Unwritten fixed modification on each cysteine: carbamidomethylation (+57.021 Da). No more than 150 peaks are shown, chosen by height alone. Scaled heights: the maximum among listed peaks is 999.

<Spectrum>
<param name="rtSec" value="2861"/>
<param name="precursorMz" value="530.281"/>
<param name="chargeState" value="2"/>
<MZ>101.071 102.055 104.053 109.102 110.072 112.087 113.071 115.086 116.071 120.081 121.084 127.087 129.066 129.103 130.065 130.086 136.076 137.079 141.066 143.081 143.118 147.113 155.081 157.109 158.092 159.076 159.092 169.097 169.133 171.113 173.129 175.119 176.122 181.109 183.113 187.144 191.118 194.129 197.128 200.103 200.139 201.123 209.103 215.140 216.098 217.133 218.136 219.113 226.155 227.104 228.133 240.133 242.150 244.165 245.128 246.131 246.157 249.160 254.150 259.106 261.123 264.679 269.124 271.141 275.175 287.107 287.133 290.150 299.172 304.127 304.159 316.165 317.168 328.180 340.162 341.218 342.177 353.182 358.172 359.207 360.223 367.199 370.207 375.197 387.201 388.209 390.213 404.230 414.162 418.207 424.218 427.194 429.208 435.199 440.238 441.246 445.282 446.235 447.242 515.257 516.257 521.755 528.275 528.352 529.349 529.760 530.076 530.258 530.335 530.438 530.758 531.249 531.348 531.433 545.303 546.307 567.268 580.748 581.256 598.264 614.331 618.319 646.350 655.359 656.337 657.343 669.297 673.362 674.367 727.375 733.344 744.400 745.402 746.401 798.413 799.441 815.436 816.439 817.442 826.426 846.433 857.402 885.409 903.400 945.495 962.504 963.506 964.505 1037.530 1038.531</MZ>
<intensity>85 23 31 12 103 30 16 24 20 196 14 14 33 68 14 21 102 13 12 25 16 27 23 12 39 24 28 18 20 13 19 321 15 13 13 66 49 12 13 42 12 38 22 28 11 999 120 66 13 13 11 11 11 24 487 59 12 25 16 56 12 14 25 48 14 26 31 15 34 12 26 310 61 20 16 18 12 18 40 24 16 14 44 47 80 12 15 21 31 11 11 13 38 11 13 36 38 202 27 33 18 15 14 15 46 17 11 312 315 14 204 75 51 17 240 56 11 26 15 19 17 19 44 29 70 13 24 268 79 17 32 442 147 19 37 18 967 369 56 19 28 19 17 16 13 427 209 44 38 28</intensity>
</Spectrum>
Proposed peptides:
  PFAAQVAAER (confident, 99%)
Mods: none
Elemental formula: C47H74N14O14
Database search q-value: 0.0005
Neutral mass: 1058.547 Da
Ion assignments: 175.119 -> y1, 304.159 -> y2, 375.197 -> y3, 446.235 -> y4, 545.303 -> y5, 673.362 -> y6, 744.400 -> y7, 815.436 -> y8, 962.504 -> y9, 245.128 -> b2, 316.165 -> b3, 387.201 -> b4, 515.257 -> b5, 614.331 -> b6, 157.109 -> y1-H2O, 158.092 -> y1-NH3, 287.133 -> y2-NH3, 358.172 -> y3-NH3, 429.208 -> y4-NH3, 528.275 -> y5-NH3, 656.337 -> y6-NH3, 328.180 -> y6-H2O++, 727.375 -> y7-NH3, 798.413 -> y8-NH3, 217.133 -> a2, 359.207 -> a4, 115.086 -> internal-AA-CO, 143.081 -> internal-AA, 143.118 -> internal-VA-CO, 171.113 -> internal-VA, 191.118 -> internal-FA-CO, 200.103 -> internal-AQ, 200.139 -> internal-QV-CO, 219.113 -> internal-FA, 228.133 -> internal-QV, 242.150 -> internal-VAA, 271.141 -> internal-AAQ, 290.150 -> internal-FAA, 299.172 -> internal-AQV, 370.207 -> internal-AAQV, 418.207 -> internal-FAAQ, 101.071 -> Q immonium, 102.055 -> E immonium, 112.087 -> R-NH3 immonium, 120.081 -> F immonium, 121.084 -> F immonium 13C, 176.122 -> y1 13C, 218.136 -> a2 13C, 246.131 -> b2 13C, 317.168 -> b3 13C, 447.242 -> y4 13C, 516.257 -> b5 13C, 546.307 -> y5 13C, 657.343 -> y6-NH3 13C, 674.367 -> y6 13C, 745.402 -> y7 13C, 746.401 -> y7 13C2, 816.439 -> y8 13C, 817.442 -> y8 13C2, 963.506 -> y9 13C, 964.505 -> y9 13C2

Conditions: Proteins were subjected to digestion with trypsin. Fragmentation was carried out by HCD, with Q Exactive HF as the instrument.